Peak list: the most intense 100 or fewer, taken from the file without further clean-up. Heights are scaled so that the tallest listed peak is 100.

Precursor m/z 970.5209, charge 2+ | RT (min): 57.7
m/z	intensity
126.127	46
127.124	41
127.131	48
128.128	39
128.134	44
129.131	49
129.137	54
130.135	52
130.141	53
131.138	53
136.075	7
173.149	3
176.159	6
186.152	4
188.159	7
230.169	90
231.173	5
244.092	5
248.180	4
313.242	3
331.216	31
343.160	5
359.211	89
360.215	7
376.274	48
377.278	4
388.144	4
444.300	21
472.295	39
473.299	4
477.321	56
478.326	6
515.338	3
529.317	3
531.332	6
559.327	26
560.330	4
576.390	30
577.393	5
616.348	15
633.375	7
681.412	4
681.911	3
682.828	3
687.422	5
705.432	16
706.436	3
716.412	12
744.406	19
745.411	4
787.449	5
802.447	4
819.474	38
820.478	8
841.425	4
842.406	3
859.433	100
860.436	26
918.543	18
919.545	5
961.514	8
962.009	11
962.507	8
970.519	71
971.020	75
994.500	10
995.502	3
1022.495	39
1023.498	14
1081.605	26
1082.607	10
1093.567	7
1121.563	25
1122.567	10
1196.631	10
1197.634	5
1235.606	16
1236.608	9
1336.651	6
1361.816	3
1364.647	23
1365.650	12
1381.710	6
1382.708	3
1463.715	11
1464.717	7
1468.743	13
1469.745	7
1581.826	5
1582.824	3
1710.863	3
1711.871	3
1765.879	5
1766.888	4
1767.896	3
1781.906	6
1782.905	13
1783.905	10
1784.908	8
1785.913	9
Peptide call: (tmt)-EISGQDYVNEVTK(tmt)
Chance of being right: 99%
Calculated mass: 1939.0304 Da
Precursor mass error: -1.6 ppm
Share of listed intensity explained: 93%
Protein match: Phosducin-like protein 2 (PhLP2, Q8MR62)
Position in protein: 104-116
Neutral mass: 1939.027 Da
Residues the ladder does not order: none
Fragment ions: b6+ = 859.433; whole tag = 230.169; b1+ = 359.211; precursor++ M+1 = 971.020; precursor++ = 970.519; y2+ = 477.321; tag reporter = 129.137; tag reporter = 130.141; tag reporter = 131.138; tag reporter = 130.135; tag reporter = 129.131; y1+ = 376.274; tag reporter = 127.131; tag reporter = 126.127; tag reporter = 128.134; tag reporter = 127.124; tag reporter = 128.128; b7+ = 1022.495; b2+ = 472.295; y5+ = 819.474; a1+ = 331.216; y3+ = 576.390; y7+ = 1081.605; b6+ M+1 = 860.436; b3+ = 559.327; b8+ = 1121.563; b10+ = 1364.647; a2+ = 444.300; b5+ = 744.406; y6+ = 918.543; y4+ = 705.432; b9+ = 1235.606; b4+ = 616.348; b7+ M+1 = 1023.498; y11+ = 1468.743; b10+ M+1 = 1365.650; a5+ = 716.412; precursor-NH3++ = 962.009; b11+ = 1463.715; y8+ = 1196.631; a7+ = 994.500; b8+ M+1 = 1122.567; y7+ M+1 = 1082.607; b9+ M+1 = 1236.608; y5+ M+1 = 820.478; precursor-NH3++ M+1 = 962.507; precursor-H2O++ = 961.514; b11+ M+1 = 1464.717; y11+ M+1 = 1469.745; b1+ M+1 = 360.215; a8+ = 1093.567; imm. Y = 136.075; y2+ M+1 = 478.326; a10+ = 1336.651; a3+ = 531.332; y10+ = 1381.710; y6+ M+1 = 919.545; internal-QD = 244.092; y12+ = 1581.826; y4-H2O+ = 687.422; internal-VNE = 343.160; y3+ M+1 = 577.393; y8+ M+1 = 1197.634; whole tag M+1 = 231.173; b5+ M+1 = 745.411; b6-H2O+ = 841.425; y1+ M+1 = 377.278; b2+ M+1 = 473.299; b3+ M+1 = 560.330; internal-SGQD = 388.144; y5-NH3+ = 802.447; y4+ M+1 = 706.436; y10+ M+1 = 1382.708; y12+ M+1 = 1582.824; a7+ M+1 = 995.502; b6-NH3+ = 842.406

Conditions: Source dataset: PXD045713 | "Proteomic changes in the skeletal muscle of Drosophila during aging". Species: Drosophila melanogaster. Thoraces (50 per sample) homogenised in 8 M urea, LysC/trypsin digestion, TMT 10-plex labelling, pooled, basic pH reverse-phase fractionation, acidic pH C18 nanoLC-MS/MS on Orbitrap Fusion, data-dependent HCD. Sample details: run type: fraction series; strain: w1118; material: thorax (skeletal muscle), male; mixed conditions: age 1 week and 8 weeks; fraction: 5. Digested with trypsin. Acquisition details: instrument Orbitrap Fusion, fragmentation HCD.